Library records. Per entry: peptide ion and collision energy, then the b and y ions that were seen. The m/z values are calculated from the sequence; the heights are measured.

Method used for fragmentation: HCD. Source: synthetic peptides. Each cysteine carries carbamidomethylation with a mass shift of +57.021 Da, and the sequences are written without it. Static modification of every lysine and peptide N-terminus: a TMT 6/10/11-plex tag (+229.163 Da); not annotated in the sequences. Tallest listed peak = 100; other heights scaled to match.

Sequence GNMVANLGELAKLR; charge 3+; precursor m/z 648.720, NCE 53
175.119  47 (y1)
287.192  25 (b1)
288.203  10 (y2)
401.235  100 (b2)
415.295  2 (y5^2)
532.275  73 (b3)
631.344  28 (b4)
645.461  1 (y3)
702.381  14 (b5)
716.498  2 (y4)
816.424  12 (b6)
829.582  3 (y5)
929.508  1 (b7)
986.529  1 (b8)
1015.646  3 (y7)
1128.730  1 (y8)
1242.773  1 (y9)

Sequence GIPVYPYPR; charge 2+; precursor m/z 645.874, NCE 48
175.119  19 (y1)
272.172  26 (y2)
287.192  100 (b1)
400.276  90 (b2)
435.235  3 (y3)
497.328  13 (b3)
532.288  21 (y4)
596.397  55 (b4)
695.351  6 (y5)
759.460  16 (b5)
794.420  2 (y6)
891.472  13 (y7)
1004.556  1 (y8)

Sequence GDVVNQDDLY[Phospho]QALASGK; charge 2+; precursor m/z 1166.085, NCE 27
287.192  12 (b1)
376.276  48 (y1)
402.219  91 (b2)
433.297  55 (y2)
501.287  45 (b3)
520.329  100 (y3)
591.366  94 (y4)
600.355  96 (b4)
704.450  46 (y5)
714.398  34 (b5)
775.488  33 (y6)
842.457  40 (b6)
903.546  30 (y7)
957.484  98 (b7)
1072.511  73 (b8)
1146.576  19 (y8)
1185.595  16 (b9)
1259.660  61 (y9)
1374.687  47 (y10)
1489.714  11 (y11)
1556.683  11 (b11)
1627.720  16 (b12)
1731.815  38 (y13)
1740.804  24 (b13)
1811.841  25 (b14)
1929.952  22 (y15)

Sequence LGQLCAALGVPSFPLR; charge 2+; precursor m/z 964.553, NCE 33
175.119  57 (y1)
288.203  4 (y2)
343.254  100 (b1)
385.256  28 (y3)
400.276  33 (b2)
528.334  69 (b3)
532.324  10 (y4)
619.356  4 (y5)
641.418  34 (b4)
716.409  80 (y6)
801.449  33 (b5)
815.477  10 (y7)
872.499  67 (y8)
943.523  61 (b7)
985.583  27 (y9)
1056.620  57 (y10)
1113.629  64 (b9)
1127.657  31 (y11)
1212.697  70 (b10)
1287.688  50 (y12)
1396.782  7 (b12)
1400.772  34 (y13)
1528.830  10 (y14)
1543.850  6 (b13)
1585.852  73 (y15)
1753.987  14 (b15)

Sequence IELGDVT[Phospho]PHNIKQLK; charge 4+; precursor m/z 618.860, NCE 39
343.254  34 (b1)
376.276  60 (y1)
446.959  18 (y7^3)
472.297  28 (b2)
479.310  38 (y8^3)
487.842  35 (y4^2)
489.360  20 (y2)
544.384  30 (y5^2)
585.381  15 (b3)
601.405  100 (y6^2)
617.418  14 (y3)
642.402  17 (b4)
669.935  46 (y7^2)
718.461  35 (y8^2)
757.429  88 (b5)
856.498  10 (b6)

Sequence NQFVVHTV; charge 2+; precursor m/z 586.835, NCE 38
110.071  100 (immonium H)
219.134  8 (y2)
344.213  5 (b1)
356.193  14 (y3)
455.261  2 (y4)
472.272  23 (b2)
477.772  12 (b6^2)
528.295  10 (b7^2)
619.340  39 (b3)
718.409  64 (b4)
817.477  54 (b5)

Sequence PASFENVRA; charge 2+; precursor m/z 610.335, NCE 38
246.156  14 (y2)
345.224  12 (y3)
459.267  62 (y4)
485.292  78 (b3)
565.811  74 (b8^2)
588.310  12 (y5)
632.361  78 (b4)
735.378  24 (y6)
761.403  100 (b5)
875.446  96 (b6)
974.514  24 (b7)

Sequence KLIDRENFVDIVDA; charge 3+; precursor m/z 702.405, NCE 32
205.082  24 (y2)
294.218  2 (b1^2)
304.150  4 (y3)
350.760  2 (b2^2)
407.302  2 (b3^2)
464.815  5 (b4^2)
664.409  4 (b7^2)
737.943  5 (b8^2)
787.477  5 (b9^2)
844.990  100 (b10^2)
901.532  24 (b11^2)
928.623  2 (b4)
951.067  5 (b12^2)
1008.580  2 (b13^2)

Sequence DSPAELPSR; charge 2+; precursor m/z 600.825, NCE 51
175.119  95 (y1)
345.197  92 (b1)
359.204  44 (y3)
432.229  94 (b2)
472.288  50 (y4)
529.282  17 (b3)
600.319  100 (b4)
601.330  21 (y5)
672.367  7 (y6)
729.362  87 (b5)
769.420  13 (y7)
856.452  43 (y8)

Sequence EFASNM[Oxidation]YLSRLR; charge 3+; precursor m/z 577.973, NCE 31
175.119  5 (y1)
359.213  1 (b1)
404.245  1 (y6^2)
506.281  2 (b2)
531.336  1 (y4)
577.318  3 (b3)
578.301  100 (y9^2)
664.350  2 (b4)
722.858  1 (b10^2)
778.393  4 (b5)
779.400  3 (b11^2)
925.429  1 (b6)